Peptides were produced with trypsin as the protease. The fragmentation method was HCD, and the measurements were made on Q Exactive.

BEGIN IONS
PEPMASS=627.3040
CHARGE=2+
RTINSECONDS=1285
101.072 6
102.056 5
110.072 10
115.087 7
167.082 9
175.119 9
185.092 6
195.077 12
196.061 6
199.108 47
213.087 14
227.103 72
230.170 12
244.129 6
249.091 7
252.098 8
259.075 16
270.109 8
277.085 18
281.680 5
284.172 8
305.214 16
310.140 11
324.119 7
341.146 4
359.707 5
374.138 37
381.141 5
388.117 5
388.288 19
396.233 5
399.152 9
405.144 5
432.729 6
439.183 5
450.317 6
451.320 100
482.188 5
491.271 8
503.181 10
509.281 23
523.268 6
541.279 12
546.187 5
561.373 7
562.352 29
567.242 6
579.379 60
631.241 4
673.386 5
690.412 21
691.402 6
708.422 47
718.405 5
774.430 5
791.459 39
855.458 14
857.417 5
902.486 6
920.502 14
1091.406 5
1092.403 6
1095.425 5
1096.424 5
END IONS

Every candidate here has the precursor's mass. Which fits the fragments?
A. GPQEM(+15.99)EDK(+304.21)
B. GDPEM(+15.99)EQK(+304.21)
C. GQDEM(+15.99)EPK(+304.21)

Candidate B, GDPEM(+15.99)EQK(+304.21).

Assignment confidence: 99%
Ion assignments:
Imm-Q 101.072
Imm-E 102.056
b3-H2O+ 252.098
b3+ 270.109
cleaved tag 305.214
int. PEM(+15.99) 374.138
b4-H2O+ 381.141
b4+ 399.152
int. M(+15.99)EQ 405.144
y1+ 451.320
b5-CH4SO+ 482.188
int. PEM(+15.99)E 503.181
y6-CH4SO++ 509.281
y6++ 541.279
b5+ 546.187
y2-H2O+ 561.373
y2-NH3+ 562.352
y2+ 579.379
int. PEM(+15.99)EQ 631.241
y3-H2O+ 690.412
y3-NH3+ 691.402
y3+ 708.422
y4-CH4SO+ 791.459
y4+ 855.458
y5-CH4SO+ 920.502